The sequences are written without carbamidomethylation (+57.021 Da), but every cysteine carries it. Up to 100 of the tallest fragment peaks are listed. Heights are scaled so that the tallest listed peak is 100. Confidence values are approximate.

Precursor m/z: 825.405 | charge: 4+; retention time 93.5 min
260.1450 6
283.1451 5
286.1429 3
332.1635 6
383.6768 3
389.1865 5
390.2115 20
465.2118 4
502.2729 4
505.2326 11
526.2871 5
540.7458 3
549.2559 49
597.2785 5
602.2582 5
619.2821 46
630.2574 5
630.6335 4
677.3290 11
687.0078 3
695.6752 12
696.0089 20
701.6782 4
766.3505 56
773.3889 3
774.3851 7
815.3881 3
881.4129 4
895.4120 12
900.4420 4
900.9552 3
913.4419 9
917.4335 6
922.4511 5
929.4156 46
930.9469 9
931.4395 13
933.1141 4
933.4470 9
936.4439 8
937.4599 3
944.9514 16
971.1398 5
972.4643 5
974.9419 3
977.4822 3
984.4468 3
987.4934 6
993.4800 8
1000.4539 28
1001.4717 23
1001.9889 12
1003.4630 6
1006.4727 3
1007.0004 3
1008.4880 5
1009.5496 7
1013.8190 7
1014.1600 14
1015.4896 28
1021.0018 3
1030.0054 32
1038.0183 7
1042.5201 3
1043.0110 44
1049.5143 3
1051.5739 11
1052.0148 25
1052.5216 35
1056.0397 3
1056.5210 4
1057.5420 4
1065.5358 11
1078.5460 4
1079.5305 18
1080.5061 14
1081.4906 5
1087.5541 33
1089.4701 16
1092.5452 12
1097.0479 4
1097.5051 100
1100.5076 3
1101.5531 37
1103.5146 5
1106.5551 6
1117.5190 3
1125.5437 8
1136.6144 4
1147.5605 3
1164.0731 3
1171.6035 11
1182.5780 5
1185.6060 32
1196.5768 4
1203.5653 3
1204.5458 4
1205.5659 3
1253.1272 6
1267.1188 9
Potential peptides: unassigned
Neutral mass: 3297.591 Da

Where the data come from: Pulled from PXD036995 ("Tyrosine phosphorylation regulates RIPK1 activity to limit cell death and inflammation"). Derived from Homo sapiens. Conditions of this sample: strain: HEK293T; material: cells; genotype: overexpression of Flag-tagged human RIPK1; treatment: anti-Flag pull-down of Flag-RIPK1; extract: anti-Flag immunoprecipitate, in-gel tryptic digest. Peptides were generated by digestion with trypsin. Tandem mass spectra were obtained on Orbitrap Fusion by means of HCD fragmentation.